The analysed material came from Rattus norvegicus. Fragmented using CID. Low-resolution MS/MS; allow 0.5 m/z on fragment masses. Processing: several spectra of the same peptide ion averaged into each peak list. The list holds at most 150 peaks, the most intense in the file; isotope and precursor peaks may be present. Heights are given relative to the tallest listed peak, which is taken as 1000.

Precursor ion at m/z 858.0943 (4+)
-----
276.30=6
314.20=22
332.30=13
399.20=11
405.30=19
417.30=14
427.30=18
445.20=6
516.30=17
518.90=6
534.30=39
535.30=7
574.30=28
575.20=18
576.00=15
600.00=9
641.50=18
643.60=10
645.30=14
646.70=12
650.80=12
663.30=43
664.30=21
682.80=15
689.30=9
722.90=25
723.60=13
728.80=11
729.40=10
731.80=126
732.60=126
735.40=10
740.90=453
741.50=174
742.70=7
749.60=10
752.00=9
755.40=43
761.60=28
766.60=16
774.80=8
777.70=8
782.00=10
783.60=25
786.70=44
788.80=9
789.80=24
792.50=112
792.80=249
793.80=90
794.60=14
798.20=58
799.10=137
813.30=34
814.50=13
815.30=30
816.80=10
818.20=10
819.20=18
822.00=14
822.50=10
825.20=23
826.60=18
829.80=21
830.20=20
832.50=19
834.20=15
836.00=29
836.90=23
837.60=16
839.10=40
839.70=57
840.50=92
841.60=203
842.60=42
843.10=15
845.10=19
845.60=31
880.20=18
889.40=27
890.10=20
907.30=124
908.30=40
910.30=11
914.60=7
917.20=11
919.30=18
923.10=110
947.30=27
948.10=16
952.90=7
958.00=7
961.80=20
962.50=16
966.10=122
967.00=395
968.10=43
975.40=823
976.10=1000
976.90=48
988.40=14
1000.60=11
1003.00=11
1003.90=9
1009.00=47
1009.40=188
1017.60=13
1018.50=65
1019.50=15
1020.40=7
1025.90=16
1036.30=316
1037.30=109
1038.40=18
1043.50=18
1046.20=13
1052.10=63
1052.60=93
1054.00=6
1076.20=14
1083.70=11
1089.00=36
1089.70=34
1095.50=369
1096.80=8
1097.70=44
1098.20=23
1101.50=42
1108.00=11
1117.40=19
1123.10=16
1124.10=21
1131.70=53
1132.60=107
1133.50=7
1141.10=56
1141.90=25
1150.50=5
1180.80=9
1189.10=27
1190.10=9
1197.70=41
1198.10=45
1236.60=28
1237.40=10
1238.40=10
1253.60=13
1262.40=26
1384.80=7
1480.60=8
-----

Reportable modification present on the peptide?
Yes, the peptide is modified: oxidation on M19.

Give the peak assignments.
y_4: 534.30
y_5: 663.30
y_6: 792.50
y_7: 907.30
y_8: 1036.30
y_10: 1236.60
y_12++: 740.90
y_16++: 923.10
b_17++: 975.40
b_19++: 1097.70
b_20++: 1141.10
b_21++: 1197.70
b_21+++: 799.10
b_25+++: 966.10
b_26+++: 1009.40
b_28+++: 1095.50
y_7-H2O: 889.40
y_8-H2O: 1018.50
y_4 iso1: 535.30
y_7 iso1: 908.30
y_8-H2O iso1: 1019.50
y_8 iso1: 1037.30
y_10 iso1: 1237.40

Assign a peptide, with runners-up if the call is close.
* QEAHSEEEEEEEEGHGLPM[Oxidation]SLEDEEEEEK, probability 99%

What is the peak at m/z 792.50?
The ion y_6 gives the peak at m/z 792.50; it corresponds to the last 6 residues (EEEEEK), charge 1+.